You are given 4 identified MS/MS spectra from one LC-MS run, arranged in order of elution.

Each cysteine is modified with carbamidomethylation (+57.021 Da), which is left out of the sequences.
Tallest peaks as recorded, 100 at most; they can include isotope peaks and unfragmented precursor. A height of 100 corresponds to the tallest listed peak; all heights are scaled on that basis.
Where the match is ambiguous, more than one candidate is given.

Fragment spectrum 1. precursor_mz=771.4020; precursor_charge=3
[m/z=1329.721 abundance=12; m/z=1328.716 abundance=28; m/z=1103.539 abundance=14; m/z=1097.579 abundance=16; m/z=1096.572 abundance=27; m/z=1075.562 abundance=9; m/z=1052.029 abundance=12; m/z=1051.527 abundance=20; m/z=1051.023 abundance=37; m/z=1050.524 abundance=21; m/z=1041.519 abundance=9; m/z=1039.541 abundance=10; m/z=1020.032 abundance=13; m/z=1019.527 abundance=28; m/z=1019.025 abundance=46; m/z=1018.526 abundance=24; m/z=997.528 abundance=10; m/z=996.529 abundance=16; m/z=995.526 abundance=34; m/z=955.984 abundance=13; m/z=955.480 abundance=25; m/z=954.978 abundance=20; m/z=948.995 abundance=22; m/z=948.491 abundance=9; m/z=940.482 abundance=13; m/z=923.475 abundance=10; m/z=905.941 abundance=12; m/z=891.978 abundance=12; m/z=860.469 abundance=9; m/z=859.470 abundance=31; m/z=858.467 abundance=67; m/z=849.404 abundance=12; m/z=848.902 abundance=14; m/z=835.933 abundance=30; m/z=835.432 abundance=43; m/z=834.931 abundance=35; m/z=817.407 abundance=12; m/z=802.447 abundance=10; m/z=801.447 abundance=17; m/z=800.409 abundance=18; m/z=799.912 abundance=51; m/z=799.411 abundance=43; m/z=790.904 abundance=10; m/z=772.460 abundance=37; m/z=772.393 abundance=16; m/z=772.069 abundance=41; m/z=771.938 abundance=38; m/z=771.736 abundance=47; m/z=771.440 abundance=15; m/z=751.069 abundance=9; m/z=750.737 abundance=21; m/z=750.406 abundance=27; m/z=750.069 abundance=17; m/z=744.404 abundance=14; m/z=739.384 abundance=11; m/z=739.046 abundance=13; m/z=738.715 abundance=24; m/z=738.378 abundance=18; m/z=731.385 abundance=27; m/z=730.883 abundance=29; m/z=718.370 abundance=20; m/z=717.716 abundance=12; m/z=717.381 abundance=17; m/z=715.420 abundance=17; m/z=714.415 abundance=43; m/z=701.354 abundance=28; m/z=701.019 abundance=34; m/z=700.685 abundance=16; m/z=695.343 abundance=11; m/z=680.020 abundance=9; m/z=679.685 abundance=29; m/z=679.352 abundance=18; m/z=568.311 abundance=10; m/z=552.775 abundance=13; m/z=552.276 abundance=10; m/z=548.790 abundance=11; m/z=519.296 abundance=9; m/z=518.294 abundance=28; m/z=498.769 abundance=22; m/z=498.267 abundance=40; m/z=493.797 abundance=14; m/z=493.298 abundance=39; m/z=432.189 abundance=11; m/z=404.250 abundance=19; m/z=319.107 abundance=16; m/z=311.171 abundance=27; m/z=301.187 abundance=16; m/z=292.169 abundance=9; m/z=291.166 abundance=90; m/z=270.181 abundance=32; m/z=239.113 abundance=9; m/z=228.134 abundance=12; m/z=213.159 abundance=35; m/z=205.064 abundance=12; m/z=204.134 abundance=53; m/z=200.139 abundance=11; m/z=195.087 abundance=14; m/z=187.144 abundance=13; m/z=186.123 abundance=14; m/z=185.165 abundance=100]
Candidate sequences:
1. VLGM(+15.99)NLAHGGHLTHGSPVNISGK	99%
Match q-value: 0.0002 | Protein match: Serine hydroxymethyltransferase (glyA, F4LR98) | Location: 112-134 | Organism: Tepidanaerobacter acetatoxydans
Assignments:
185.165  a2
186.123  y2-18
195.087  internal-HG
200.139  internal-NL-28
204.134  y2
205.064  internal-GM(+15.99)
213.159  b2
228.134  internal-NL
239.113  internal-TH
270.181  b3
291.166  y3
292.169  y3 13C
311.171  internal-PVN
319.107  internal-GM(+15.99)N
404.250  y4
432.189  internal-LGM(+15.99)N
498.267  y10^2
498.769  y10^2 13C
518.294  y5
519.296  y5 13C
548.790  y11^2
552.276  b11^2
552.775  b11^2 13C
568.311  internal-PVNISG
700.685  y21^3
701.019  y21^3 13C
701.354  y21^3 13C2
714.415  y7
715.420  y7 13C
730.883  y15^2
731.385  y15^2 13C
738.378  y22^3
738.715  y22^3 13C
739.046  y22^3 13C2
739.384  y22^3 13C3
750.069  precursor-64^3
750.406  precursor-64^3 13C
750.737  precursor-64^3 13C2
751.069  precursor-64^3 13C3
799.411  y16^2
799.912  y16^2 13C
800.409  y16^2 13C2
801.447  y8
802.447  y8 13C
834.931  y17^2
835.432  y17^2 13C
835.933  y17^2 13C2
858.467  y9
859.470  y9 13C
860.469  y9 13C2
948.491  y19^2
954.978  b19^2
955.480  b19^2 13C
955.984  b19^2 13C2
995.526  y10
996.529  y10 13C
997.528  y10 13C2
1018.526  y21-64^2
1019.025  y21-64^2 13C
1019.527  y21-64^2 13C2
1020.032  y21-64^2 13C3
1039.541  b11-64
1041.519  y21-18^2
1050.524  y21^2
1051.023  y21^2 13C
1051.527  y21^2 13C2
1052.029  y21^2 13C3
1096.572  y11
1097.579  y11 13C
1103.539  b11
1328.716  y13-18
1329.721  y13-18 13C

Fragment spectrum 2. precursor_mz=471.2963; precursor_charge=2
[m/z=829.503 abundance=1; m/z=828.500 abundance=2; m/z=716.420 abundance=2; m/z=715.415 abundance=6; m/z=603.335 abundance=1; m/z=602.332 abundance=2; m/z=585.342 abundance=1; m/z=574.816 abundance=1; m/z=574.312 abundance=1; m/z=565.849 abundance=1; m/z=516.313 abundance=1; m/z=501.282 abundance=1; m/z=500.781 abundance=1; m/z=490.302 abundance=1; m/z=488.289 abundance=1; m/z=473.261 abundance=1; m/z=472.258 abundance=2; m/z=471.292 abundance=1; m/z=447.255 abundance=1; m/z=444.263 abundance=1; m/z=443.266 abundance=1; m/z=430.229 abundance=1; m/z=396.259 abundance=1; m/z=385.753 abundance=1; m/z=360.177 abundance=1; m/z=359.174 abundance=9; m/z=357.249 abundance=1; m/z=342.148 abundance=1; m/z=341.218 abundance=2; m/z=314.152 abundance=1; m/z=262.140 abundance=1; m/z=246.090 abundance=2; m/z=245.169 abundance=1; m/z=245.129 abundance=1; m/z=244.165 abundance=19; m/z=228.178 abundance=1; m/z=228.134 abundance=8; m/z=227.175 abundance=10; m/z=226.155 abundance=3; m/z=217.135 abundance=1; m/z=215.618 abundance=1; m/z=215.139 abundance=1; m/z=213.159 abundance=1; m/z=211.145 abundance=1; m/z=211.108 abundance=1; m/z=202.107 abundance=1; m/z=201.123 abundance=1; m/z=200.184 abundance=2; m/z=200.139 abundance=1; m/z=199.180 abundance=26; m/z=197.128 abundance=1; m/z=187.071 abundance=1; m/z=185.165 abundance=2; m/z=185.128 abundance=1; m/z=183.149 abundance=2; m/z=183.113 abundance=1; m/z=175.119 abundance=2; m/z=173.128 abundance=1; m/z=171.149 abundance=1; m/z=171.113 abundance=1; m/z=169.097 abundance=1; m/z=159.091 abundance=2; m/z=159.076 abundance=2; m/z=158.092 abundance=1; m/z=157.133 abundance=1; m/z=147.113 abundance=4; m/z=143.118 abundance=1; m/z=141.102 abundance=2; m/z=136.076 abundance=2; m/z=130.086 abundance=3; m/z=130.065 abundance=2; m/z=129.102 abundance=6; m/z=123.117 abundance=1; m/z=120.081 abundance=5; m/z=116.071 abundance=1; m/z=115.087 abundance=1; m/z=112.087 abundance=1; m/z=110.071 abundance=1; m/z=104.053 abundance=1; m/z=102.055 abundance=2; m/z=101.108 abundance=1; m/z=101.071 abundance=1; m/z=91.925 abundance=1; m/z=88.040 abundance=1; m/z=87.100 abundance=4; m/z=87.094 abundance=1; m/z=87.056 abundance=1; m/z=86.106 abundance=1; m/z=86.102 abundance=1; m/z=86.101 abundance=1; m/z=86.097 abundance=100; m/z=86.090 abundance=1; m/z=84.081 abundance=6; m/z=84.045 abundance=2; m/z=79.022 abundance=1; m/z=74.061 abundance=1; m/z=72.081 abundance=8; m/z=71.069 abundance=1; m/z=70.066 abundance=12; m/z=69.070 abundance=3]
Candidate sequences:
1. ILLNMLPK	99%
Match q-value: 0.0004 | Protein match: Stage 0 sporulation protein A homolog (Cthe_0583, A3DCZ0) | Location: 152-159 | Organism: Acetivibrio thermocellus
Assignments:
70.066  imm(P)
71.069  imm(P) 13C
84.081  imm(K-17)
86.097  imm(L/I)
87.056  imm(N)
101.108  imm(K)
104.053  imm(M)
129.102  y1-18
130.086  y1-17
147.113  y1
183.149  internal-LP-28
199.180  a2
200.139  internal-LN-28
200.184  a2 13C
211.145  internal-LP
226.155  y2-18
227.175  b2
228.134  internal-LN
228.178  b2 13C
244.165  y2
245.169  y2 13C
246.090  internal-NM
341.218  internal-LLN
357.249  y3
359.174  internal-LNM
360.177  internal-LNM 13C
471.292  precursor^2
472.258  internal-LLNM
473.261  internal-LLNM 13C
488.289  y4
585.342  b5
602.332  y5
603.335  y5 13C
715.415  y6
716.420  y6 13C
828.500  y7
829.503  y7 13C

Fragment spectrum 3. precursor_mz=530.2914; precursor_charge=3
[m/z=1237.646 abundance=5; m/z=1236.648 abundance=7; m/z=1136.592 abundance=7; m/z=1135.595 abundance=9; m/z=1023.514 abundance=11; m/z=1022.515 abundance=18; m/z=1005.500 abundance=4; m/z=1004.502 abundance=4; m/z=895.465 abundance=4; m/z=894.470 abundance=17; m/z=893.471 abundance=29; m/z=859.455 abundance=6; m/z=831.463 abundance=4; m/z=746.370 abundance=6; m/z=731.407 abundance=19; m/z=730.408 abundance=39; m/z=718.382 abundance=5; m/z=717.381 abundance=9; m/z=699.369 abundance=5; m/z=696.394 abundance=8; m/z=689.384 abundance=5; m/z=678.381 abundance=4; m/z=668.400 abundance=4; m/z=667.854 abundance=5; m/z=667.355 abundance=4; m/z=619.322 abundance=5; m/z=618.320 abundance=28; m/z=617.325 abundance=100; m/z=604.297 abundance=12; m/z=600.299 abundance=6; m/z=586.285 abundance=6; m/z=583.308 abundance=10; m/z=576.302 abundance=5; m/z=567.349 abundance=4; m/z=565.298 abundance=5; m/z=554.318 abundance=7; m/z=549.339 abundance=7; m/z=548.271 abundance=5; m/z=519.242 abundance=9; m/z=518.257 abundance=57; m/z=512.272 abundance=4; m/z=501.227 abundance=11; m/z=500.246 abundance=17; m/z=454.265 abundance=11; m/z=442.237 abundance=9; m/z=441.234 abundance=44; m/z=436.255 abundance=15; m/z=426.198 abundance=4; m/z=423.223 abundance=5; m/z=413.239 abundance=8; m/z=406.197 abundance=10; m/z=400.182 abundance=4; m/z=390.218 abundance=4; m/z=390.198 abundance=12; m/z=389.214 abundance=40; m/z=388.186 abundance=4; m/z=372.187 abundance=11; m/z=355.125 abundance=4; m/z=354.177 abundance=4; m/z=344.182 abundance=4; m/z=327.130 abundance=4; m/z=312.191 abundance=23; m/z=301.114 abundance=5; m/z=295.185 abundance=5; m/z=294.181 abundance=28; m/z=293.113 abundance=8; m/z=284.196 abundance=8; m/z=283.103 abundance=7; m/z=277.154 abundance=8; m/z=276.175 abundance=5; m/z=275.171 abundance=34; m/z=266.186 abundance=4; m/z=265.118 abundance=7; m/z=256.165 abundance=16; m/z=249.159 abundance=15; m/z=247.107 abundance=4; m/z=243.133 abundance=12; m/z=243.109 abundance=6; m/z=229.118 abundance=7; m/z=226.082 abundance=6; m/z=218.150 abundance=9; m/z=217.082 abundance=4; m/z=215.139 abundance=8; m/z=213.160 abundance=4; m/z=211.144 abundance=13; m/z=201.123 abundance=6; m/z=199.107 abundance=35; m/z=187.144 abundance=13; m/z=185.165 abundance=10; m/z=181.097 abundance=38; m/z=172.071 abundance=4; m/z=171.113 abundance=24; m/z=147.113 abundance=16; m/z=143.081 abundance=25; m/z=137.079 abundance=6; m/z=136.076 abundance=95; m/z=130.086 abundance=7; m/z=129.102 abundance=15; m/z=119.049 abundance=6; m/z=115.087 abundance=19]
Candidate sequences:
1. AALPTIEYLVENGAK	99%
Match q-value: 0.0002 | Protein match: Phosphoglycerate kinase (pgk, B5Y8I0) | Location: 40-54 | Organism: Coprothermobacter proteolyticus
Assignments:
115.087  a2
129.102  y1-18
130.086  y1-17
136.076  imm(Y)
137.079  imm(Y) 13C
143.081  b2
147.113  y1
171.113  internal-PT-28
172.071  internal-NG
181.097  internal-PT-18
185.165  internal-LV-28
187.144  internal-TI-28
199.107  internal-PT
201.123  y2-17
211.144  internal-LP
213.160  internal-LV
215.139  internal-TI
218.150  y2
229.118  internal-VE
243.109  internal-NGA
243.133  internal-IE
249.159  internal-YL-28
256.165  b3
265.118  internal-EY-28
275.171  y3
276.175  y3 13C
277.154  internal-YL
283.103  internal-ENG-18
293.113  internal-EY
294.181  internal-LPT-18
295.185  internal-LPT-18 13C
301.114  internal-ENG
312.191  internal-LPT
344.182  internal-TIE
372.187  y4-17
388.186  internal-IEY-18
389.214  y4
390.218  y4 13C
400.182  internal-VENG
406.197  internal-IEY
436.255  b5-18
441.234  internal-PTIE
442.237  internal-PTIE 13C
454.265  b5
500.246  y5-18
501.227  y5-17
518.257  y5
549.339  b6-18
567.349  b6
600.299  y6-17
604.297  internal-PTIEY
617.325  y6
667.355  y12^2
667.854  y12^2 13C
668.400  a7
678.381  b7-18
696.394  b7
717.381  internal-PTIEYL
718.382  internal-PTIEYL 13C
730.408  y7
731.407  y7 13C
831.463  a8
859.455  b8
893.471  y8
894.470  y8 13C
1004.502  y9-18
1005.500  y9-18 13C
1022.515  y9
1023.514  y9 13C
1135.595  y10
1136.592  y10 13C
1236.648  y11
1237.646  y11 13C

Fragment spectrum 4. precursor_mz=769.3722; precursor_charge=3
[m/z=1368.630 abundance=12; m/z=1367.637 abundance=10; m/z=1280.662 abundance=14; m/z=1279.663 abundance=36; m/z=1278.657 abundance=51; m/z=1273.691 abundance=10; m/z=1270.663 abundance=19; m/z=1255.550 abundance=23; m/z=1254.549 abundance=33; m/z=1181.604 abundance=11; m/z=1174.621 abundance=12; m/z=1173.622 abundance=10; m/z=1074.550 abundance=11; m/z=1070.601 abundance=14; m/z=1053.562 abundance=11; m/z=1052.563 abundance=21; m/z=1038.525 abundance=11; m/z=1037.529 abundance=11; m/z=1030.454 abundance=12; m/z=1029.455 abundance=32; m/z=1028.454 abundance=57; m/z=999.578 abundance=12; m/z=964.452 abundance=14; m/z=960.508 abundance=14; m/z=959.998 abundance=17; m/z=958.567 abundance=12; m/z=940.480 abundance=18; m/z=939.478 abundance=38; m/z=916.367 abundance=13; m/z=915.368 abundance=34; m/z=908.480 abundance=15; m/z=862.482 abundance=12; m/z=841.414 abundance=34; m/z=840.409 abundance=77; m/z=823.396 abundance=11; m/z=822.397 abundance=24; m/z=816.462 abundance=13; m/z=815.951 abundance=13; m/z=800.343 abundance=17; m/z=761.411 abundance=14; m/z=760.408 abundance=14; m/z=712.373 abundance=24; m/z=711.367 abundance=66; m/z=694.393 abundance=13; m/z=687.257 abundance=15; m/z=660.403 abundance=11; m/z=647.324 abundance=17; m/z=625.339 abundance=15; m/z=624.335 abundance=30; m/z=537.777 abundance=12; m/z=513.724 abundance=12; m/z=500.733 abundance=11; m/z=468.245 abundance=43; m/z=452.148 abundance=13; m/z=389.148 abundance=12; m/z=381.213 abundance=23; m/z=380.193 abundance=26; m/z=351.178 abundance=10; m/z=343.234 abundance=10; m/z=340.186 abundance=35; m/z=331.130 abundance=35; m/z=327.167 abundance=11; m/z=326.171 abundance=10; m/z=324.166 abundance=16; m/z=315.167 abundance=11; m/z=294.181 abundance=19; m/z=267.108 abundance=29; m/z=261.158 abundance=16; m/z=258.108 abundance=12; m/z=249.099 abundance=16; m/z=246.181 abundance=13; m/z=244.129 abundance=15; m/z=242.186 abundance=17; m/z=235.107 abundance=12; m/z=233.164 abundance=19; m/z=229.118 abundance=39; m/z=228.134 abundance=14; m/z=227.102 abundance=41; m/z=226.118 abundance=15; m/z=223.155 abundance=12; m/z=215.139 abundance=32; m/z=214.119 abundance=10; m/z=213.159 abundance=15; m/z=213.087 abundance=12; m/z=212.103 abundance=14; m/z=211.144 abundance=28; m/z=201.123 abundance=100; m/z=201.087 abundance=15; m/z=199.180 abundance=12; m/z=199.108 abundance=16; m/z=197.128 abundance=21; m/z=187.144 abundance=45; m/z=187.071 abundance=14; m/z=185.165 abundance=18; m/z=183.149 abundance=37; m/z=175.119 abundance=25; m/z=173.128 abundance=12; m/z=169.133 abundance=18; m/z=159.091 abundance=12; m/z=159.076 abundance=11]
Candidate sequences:
1. DLCM(+15.99)IEHIPELVESGVSSFK	99%
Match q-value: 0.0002 | Protein match: Peptidase U32 (Cthe_1010, A3DE63) | Location: 230-249 | Organism: Acetivibrio thermocellus
Assignments:
201.123  a2
226.118  internal-SGV-18
229.118  b2
244.129  internal-SGV
294.181  y2
340.186  internal-IPE
380.193  internal-IEH
381.213  y3
389.148  b3
468.245  y4
624.335  y6
625.339  y6 13C
711.367  y7
712.373  y7 13C
822.397  y8-18
823.396  y8-18 13C
840.409  y8
841.414  y8 13C
915.368  b7
916.367  b7 13C
939.478  y9
940.480  y9 13C
964.452  b8-64
1028.454  b8
1029.455  b8 13C
1030.454  b8 13C2
1052.563  y10
1053.562  y10 13C
1181.604  y11
1254.549  b10
1255.550  b10 13C
1278.657  y12
1279.663  y12 13C
1280.662  y12 13C2
1367.637  b11
1368.630  b11 13C

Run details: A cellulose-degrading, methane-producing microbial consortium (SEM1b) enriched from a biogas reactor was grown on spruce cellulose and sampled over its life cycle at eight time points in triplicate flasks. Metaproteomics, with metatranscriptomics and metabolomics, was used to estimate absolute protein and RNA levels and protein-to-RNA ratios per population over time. Sample conditions: organism: SEM1b microbial consortium (Ruminiclostridium thermocellum, Coprothermobacter proteolyticus, Methanothermobacter thermautotrophicus and others); material: cells from culture; medium: spruce cellulose medium; time: 13 h. Enzyme: trypsin. Fragmentation: HCD; instrument: Q Exactive.